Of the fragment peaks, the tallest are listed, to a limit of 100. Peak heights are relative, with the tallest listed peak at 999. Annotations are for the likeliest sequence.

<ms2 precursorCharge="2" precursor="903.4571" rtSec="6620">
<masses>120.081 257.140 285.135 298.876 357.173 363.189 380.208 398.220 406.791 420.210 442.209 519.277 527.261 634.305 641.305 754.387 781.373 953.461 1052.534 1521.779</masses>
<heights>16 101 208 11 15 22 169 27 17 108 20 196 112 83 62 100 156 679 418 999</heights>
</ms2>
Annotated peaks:
- y14, 1521.779
- y9, 953.461
- y10, 1052.534
- b2, 285.135
- y5, 519.277
- b3-H2O, 380.208
- y7, 781.373
- b4, 527.261
- y4, 420.210
- a2, 257.140
- b6, 754.387
- y6, 634.305
- b5, 641.305
- b3, 398.220
- y3, 363.189
- F immonium, 120.081
Sequences that fit:
1) HFLENLVTAFDVGSEK (prob. 99%)
PTMs: none; Elemental formula: C82H124N20O26; Backbone bonds with an ion: 11 of 15; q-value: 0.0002; Protein: Collagen alpha-1(XIV) chain (COL14A1, Q05707); Precursor neutral mass: 1804.900 Da

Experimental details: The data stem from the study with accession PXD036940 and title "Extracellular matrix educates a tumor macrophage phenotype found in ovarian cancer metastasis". Source organism: Homo sapiens. Experimental condition: clinical group: ovarian cancer metastasis; extract: ECM enrichment, urea solubilization, trypsin digest. Proteins were proteolysed with trypsin. Note that the instrument was Q Exactive.